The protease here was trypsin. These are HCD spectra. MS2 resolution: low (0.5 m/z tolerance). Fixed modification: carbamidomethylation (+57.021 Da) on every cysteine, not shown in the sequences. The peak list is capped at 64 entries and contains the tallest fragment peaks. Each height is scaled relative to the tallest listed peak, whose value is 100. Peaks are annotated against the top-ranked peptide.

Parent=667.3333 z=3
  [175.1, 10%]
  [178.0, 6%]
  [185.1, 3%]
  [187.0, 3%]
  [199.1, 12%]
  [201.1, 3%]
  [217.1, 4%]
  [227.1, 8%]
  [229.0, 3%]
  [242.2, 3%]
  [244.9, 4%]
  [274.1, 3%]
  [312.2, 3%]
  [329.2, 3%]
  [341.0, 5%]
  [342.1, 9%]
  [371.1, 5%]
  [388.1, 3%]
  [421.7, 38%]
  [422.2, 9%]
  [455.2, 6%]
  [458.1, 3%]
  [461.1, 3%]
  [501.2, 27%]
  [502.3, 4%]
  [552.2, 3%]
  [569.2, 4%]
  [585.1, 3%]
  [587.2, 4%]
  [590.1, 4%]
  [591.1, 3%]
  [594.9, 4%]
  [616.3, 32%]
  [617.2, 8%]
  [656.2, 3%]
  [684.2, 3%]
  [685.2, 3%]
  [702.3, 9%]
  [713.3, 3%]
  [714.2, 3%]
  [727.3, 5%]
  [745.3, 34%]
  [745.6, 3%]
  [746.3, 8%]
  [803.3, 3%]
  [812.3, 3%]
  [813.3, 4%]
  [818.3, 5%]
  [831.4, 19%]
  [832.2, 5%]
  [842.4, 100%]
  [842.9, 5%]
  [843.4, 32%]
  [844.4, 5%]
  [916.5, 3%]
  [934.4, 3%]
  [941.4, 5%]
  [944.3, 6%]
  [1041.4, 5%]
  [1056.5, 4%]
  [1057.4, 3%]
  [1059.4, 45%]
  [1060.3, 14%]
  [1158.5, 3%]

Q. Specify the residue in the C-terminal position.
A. Arginine [R].

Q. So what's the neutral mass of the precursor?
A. Applying (m/z − 1.00728) × 3 yields 1998.978 Da.

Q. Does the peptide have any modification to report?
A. No, nothing to report.

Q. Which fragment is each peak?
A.
mz,ion
175.1,y1 +R
274.1,y2 +V
388.1,y3 +N
501.2,y4 +I
616.3,y5 +D
745.3,y6 +E
842.4,y7 +P
421.7,y7²⁺
941.4,y8 +V
1056.5,y9 +D
242.2,b2 +KI
329.2,b3 +S
587.2,b5 +EE
702.3,b6 +D
831.4,b7 +E
944.3,b8 +L
1059.4,b9 +D
1158.5,b10 +V
371.1,y3-NH3
727.3,y6-H2O
312.2,b3-NH3
569.2,b5-H2O
813.3,b7-H2O
1041.4,b9-H2O
803.3,a7
502.3,y4 iso1
617.2,y5 iso1
832.2,b7 iso1
1057.4,y9 iso1
1060.3,b9 iso1

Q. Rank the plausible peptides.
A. KISEEDELDVPEDINVR, very strong, 99%

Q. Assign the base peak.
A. The peak at m/z 842.4 belongs to y7, i.e. the last 7 residues (PEDINVR), charge 1+.

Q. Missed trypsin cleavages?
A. 1, after K1.

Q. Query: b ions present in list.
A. b2, b3, b5, b6, b7, b8, b9 and b10.